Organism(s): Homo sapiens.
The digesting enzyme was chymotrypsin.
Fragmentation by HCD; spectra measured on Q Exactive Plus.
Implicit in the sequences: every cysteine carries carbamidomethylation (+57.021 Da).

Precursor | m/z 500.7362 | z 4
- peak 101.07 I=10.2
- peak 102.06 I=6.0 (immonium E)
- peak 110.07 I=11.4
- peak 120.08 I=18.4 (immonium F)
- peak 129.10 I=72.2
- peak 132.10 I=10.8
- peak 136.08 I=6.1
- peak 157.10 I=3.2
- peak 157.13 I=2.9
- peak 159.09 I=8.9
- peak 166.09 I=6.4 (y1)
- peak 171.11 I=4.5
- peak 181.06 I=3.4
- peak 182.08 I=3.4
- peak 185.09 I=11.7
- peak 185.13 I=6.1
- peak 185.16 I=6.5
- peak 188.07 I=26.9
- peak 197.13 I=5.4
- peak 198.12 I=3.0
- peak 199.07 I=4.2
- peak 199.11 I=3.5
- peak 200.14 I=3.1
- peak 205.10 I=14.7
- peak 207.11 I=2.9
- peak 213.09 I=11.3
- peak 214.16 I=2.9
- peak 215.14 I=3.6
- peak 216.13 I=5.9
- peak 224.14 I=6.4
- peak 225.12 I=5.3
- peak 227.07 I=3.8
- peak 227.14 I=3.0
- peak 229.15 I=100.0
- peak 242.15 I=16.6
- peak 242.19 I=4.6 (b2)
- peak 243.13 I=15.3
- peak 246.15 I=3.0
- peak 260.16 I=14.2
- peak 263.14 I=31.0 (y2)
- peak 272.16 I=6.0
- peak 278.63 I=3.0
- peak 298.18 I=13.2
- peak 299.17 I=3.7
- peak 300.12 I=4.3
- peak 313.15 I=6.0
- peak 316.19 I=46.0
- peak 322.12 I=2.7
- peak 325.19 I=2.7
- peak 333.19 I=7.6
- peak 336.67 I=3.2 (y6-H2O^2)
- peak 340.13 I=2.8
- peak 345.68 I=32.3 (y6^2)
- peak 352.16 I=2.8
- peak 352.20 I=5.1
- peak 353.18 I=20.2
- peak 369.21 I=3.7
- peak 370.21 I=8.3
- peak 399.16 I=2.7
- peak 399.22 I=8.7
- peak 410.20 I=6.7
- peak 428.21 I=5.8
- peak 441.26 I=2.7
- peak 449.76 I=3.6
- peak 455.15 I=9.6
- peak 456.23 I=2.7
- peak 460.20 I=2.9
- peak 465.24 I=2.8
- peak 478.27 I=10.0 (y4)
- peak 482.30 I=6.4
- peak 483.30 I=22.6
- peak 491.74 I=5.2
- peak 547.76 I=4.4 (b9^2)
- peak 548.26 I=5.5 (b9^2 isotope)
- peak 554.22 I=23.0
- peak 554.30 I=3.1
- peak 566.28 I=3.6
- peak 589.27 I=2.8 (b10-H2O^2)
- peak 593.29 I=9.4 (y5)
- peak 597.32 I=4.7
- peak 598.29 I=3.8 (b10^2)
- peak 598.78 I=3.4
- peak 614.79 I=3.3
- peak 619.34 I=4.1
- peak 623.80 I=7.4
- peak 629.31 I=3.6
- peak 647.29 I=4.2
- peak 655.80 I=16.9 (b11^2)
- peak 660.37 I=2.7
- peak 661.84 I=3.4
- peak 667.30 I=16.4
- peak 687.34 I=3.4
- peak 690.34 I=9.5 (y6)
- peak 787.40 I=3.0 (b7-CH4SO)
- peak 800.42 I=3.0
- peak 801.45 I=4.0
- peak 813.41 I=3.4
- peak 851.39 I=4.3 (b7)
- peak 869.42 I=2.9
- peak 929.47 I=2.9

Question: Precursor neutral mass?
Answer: 1998.916 Da, the result of (m/z minus 1.00728) times 4.

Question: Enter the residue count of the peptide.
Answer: The peptide is 17 residues long.

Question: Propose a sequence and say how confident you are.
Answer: KLEEM[+15.9949]GFKDTDPDSKPF
Certainty: confident, 99%

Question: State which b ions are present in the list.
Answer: b2, b7, b9, b10 and b11.

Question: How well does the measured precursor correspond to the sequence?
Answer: theoretical_mz=500.7384; error=-4.4 ppm.